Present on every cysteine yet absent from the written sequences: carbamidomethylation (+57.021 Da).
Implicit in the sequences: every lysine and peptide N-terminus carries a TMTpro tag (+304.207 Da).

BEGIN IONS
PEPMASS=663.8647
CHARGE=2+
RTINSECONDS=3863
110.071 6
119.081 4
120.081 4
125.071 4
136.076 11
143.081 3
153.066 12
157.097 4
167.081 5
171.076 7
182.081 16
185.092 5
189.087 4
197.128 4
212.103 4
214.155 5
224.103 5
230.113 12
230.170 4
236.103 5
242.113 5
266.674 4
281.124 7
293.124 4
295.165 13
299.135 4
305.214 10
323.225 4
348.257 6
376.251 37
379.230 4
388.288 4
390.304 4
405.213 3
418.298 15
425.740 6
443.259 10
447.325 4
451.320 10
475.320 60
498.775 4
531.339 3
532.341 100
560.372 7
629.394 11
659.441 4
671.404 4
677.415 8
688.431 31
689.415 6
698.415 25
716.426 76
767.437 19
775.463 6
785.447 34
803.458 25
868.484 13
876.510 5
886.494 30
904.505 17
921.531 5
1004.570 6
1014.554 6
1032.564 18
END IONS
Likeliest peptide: AVGPSSTQLY
Probability correct: 0.99
PTMs: only the fixed ones | Monoisotopic mass: 1325.7152 Da | Error: -0.2 ppm | Cleavages seen: 9 of 9 | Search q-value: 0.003 | Cleavage: one end was not made by the enzyme
Peak assignments: 136.076 (Imm-Y), 157.097 (VG internal), 167.081 (PS-H2O internal), 171.076 (ST-H2O internal), 182.081 (y1), 185.092 (PS internal), 189.087 (ST internal), 212.103 (TQ-H2O internal), 224.103 (GPS-H2O internal), 230.113 (TQ internal), 242.113 (GPS internal), 295.165 (y2), 305.214 (cleaved tag), 348.257 (a1), 376.251 (b1), 405.213 (y3-H2O), 447.325 (a2), 475.320 (b2), 532.341 (b3), 629.394 (b4), 688.431 (a5), 698.415 (b5-H2O), 716.426 (b5), 775.463 (a6), 785.447 (b6-H2O), 803.458 (b6), 876.510 (a7), 886.494 (b7-H2O), 904.505 (b7), 1004.570 (a8), 1014.554 (b8-H2O), 1032.564 (b8)

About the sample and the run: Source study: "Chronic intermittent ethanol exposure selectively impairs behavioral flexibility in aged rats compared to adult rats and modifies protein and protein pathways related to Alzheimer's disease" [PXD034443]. The sample under study is from Rattus norvegicus. Recorded for this sample: material: hippocampus; time: aged (70 weeks old at start); tmt mix: ethanol gavage and water gavage rats; fraction: 24. The digesting enzyme was trypsin. Measurements were performed with Q Exactive HF as the instrument.